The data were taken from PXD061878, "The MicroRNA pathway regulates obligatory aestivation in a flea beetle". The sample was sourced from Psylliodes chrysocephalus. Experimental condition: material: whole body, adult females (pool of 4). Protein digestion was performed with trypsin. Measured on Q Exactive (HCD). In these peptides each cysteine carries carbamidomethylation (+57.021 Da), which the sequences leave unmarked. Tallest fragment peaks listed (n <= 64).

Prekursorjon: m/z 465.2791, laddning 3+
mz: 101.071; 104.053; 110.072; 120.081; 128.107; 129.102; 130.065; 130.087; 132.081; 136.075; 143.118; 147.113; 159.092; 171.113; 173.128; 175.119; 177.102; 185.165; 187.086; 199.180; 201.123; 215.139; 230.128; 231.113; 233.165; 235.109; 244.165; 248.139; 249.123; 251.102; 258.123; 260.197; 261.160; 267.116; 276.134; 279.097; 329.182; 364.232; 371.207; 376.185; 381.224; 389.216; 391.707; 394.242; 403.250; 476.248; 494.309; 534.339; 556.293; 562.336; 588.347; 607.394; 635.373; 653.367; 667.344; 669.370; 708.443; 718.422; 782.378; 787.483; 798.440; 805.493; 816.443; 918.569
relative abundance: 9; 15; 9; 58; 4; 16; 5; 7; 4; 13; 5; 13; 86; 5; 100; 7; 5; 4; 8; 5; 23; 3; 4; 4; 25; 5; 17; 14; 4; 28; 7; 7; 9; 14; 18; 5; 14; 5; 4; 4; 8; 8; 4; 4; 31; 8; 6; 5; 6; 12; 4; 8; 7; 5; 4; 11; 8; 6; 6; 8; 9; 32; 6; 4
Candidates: {"SIQFIPTLLHPK": "99%"}
Mods: none; Molecular formula: C67H108N16O16; Source protein: Glucose-methanol-choline oxidoreductase N-terminal domain-containing protein (PSYICH_LOCUS12871, A0A9P0D4A1); Order not shown by the fragments: S1-I2
Assigned peaks: 101.071 is imm. Q, 110.072 is imm. H, 120.081 is imm. F, 129.102 is y(1)-H2O, 130.087 is y(1)-NH3, 147.113 is y(1), 173.128 is a(2), 201.123 is b(2), 215.139 is int. TL, 233.165 is int. FI-CO, 244.165 is y(2), 248.139 is int. QF-CO, 261.160 is int. FI, 276.134 is int. QF, 329.182 is b(3), 364.232 is int. LLH, 381.224 is y(3), 389.216 is int. IQF, 394.242 is y(7)-H2O^2, 403.250 is y(7)^2, 476.248 is b(4), 494.309 is y(4), 562.336 is int. PTLLH, 588.347 is y(10)-H2O^2, 607.394 is y(5), 708.443 is y(6), 787.483 is y(7)-H2O, 805.493 is y(7), 918.569 is y(8)